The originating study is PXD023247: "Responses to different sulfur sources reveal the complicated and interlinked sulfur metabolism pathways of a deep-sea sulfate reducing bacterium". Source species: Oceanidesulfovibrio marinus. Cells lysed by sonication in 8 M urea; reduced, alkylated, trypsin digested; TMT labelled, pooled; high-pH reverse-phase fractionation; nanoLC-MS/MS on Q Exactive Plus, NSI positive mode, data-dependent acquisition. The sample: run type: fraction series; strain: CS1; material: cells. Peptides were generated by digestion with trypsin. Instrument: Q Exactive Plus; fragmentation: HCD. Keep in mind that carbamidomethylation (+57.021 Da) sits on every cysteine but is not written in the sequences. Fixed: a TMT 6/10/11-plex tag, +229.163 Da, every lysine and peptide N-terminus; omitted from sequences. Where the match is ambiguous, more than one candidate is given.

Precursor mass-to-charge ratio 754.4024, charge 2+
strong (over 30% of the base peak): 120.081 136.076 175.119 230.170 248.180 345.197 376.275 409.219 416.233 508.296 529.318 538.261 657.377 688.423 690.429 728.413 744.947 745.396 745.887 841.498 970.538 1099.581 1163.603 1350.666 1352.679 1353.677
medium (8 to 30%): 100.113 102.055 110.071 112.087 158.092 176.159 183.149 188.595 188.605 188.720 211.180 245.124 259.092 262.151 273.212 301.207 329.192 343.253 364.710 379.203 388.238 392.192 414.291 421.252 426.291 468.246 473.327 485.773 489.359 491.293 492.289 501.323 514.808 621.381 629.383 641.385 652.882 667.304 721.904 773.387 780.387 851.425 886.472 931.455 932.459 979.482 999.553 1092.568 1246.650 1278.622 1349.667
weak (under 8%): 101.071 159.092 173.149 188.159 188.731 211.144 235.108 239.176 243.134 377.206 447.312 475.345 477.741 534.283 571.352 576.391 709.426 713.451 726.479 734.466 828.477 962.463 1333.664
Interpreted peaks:
175.119 → y1+ +R
262.151 → y2+ +S
409.219 → y3+ +F
538.261 → y4+ +E
667.304 → y5+ +E
780.387 → y6+ +I
851.425 → y7+ +A
979.482 → y8+ +Q
1092.568 → y9+ +L
1163.603 → y10+ +A
345.197 → b1+ +D
416.233 → b2+ +A
529.318 → b3+ +L
657.377 → b4+ +Q
728.413 → b5+ +A
841.498 → b6+ +I
970.538 → b7+ +E
1099.581 → b8+ +E
1246.650 → b9+ +F
158.092 → y1-NH3+
245.124 → y2-NH3+
392.192 → y3-NH3+
962.463 → y8-NH3+
388.238 → a2+
501.323 → a3+
629.383 → a4+
745.396 → p-H2O++
745.887 → p-NH3++
235.108 → FS internal
243.134 → IE internal
259.092 → EE internal
101.071 → immonium Q
102.055 → immonium E
112.087 → immonium R-NH3
120.081 → immonium F
230.170 → tag ion
Peptide: DALQAIEEFSR
Est. probability: 99%
Close rivals: -
Molecular formula: C63[13C]4H107N16[15N]O22; Theoretical neutral mass: 1506.7881 Da; Matched intensity: 49%; From protein: Uncharacterized protein (E8L03_10540, A0ABX6NI20); Neutral mass: 1506.790 Da; Residues the ladder does not order: none